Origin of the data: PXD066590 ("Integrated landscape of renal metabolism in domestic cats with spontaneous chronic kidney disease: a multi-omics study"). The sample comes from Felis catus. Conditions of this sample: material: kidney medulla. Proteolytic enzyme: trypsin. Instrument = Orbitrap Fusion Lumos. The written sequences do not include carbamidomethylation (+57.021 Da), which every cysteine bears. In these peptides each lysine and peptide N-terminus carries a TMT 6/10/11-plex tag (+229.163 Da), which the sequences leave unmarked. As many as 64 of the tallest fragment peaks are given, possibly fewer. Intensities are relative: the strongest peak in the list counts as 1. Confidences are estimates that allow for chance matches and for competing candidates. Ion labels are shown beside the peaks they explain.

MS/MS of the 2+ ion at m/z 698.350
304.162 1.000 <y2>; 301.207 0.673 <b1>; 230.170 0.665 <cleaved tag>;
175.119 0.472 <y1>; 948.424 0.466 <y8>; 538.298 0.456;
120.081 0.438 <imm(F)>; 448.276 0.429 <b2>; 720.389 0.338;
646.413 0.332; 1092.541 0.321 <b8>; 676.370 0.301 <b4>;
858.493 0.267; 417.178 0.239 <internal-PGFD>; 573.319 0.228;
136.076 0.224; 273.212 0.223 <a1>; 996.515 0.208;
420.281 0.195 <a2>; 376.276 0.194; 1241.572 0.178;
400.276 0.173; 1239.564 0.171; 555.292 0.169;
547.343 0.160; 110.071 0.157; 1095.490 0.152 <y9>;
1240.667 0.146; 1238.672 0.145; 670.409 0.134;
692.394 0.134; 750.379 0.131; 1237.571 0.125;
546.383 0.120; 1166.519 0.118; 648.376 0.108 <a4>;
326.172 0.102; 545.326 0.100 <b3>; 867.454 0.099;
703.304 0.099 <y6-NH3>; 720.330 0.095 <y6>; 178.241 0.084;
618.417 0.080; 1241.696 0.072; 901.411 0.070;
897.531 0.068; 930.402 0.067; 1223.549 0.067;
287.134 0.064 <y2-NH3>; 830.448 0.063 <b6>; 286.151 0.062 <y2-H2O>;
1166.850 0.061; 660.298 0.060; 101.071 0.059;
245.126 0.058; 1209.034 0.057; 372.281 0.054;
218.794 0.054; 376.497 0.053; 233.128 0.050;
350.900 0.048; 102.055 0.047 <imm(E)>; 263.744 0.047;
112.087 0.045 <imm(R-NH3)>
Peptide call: AFPMPGFDER
Posterior probability: 0.99
Modifications: only the fixed ones
Calculated mass: 1394.6856 Da
Backbone bonds with an ion: 7 of 9
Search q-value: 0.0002
Species: Felis catus